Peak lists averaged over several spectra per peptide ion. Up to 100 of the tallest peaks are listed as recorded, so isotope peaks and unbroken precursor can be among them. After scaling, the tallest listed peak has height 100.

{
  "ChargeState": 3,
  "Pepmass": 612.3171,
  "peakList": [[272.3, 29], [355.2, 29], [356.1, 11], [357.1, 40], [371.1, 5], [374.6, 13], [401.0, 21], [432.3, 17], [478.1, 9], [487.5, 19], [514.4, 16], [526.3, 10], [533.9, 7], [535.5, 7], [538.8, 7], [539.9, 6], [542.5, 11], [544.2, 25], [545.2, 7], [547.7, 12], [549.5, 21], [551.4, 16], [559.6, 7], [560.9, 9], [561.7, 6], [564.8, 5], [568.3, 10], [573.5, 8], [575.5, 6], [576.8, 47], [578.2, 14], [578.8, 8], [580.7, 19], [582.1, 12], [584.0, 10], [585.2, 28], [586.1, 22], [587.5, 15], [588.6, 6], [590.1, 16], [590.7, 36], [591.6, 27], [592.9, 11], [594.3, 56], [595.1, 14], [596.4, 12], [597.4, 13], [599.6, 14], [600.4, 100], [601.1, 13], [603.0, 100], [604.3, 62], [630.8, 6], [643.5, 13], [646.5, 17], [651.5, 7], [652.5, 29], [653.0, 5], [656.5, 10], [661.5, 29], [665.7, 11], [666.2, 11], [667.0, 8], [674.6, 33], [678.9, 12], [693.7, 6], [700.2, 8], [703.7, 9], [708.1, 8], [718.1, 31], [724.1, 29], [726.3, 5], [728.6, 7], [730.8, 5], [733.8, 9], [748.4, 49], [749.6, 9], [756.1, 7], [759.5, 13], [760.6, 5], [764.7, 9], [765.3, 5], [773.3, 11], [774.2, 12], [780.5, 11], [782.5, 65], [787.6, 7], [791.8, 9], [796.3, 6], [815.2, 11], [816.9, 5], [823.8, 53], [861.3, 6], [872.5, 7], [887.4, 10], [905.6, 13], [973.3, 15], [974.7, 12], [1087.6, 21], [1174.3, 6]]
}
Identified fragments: y2 +PR 272.3, y4 +LE 514.4, y6 +SM(ox) 748.4, y7 +L 861.3, y9(2+) +HV 549.5, y10(2+) +S 592.9, y11(2+) +Y 674.6, y12(2+) +V 724.1, y13(2+) +L 780.5, y14(2+) +S 823.8, b6 651.5, b9 +SHV 974.7, b10 +L 1087.6, b13(2+) +SM(ox)L 718.1, b14(2+) +E 782.5, b12-H2O(2+) 652.5, y5 or b12(2+) 661.5, y6 iso1 749.6
Hits: {"STSLVYSHVLSM(ox)LEPR": "99%"}
Mods: oxidation on M12
Molecular formula: C80H131N21O26S
Matched intensity: 27%
Source protein: DNA-directed RNA polymerase III subunit rpc3 (rpc82, Q9C106)
Taxon: Schizosaccharomyces pombe
Residues whose order the peaks leave open: S1-T2, H8-V9, S11-M12, P15-R16

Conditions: The sample analysed here came from Schizosaccharomyces pombe. These are CID spectra. Fragment m/z values are accurate only to about 0.5.